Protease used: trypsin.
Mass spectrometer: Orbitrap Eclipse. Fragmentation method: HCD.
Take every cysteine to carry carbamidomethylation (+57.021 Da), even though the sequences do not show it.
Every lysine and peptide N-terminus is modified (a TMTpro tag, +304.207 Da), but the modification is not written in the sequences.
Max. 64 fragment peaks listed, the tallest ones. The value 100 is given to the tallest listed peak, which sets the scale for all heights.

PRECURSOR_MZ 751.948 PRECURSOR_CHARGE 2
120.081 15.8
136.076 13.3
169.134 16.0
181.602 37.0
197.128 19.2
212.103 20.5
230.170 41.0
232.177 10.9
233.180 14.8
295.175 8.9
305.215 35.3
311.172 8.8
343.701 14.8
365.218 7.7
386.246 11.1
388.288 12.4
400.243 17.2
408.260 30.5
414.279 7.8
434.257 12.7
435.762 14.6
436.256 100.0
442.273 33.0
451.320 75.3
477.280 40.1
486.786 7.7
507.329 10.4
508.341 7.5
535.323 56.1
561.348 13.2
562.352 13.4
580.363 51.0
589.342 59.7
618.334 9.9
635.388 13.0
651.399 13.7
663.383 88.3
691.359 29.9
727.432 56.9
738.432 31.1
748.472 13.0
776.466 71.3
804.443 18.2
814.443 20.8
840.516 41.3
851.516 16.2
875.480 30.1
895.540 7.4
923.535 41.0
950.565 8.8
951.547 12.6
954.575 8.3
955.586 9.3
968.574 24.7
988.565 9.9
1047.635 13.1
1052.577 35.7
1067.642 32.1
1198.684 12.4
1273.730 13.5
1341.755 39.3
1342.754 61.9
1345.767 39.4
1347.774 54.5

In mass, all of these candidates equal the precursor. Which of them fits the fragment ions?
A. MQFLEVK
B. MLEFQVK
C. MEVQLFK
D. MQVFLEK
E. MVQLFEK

E fits best. Matched b and y ion counts: 4 for A, 5 for B, 4 for C, 8 for D and 12 for E.

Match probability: 0.99
Fragment ions: 451.320 (y1); 580.363 (y2); 727.432 (y3); 840.516 (y4); 968.574 (y5); 1067.642 (y6); 436.256 (b1); 535.323 (b2); 663.383 (b3); 776.466 (b4); 923.535 (b5); 1052.577 (b6); 562.352 (y2-18); 950.565 (y5-18); 951.547 (y5-17); 408.260 (a1); 507.329 (a2); 635.388 (a3); 748.472 (a4); 895.540 (a5); 120.081 (imm(F)); 305.215 (whole tag)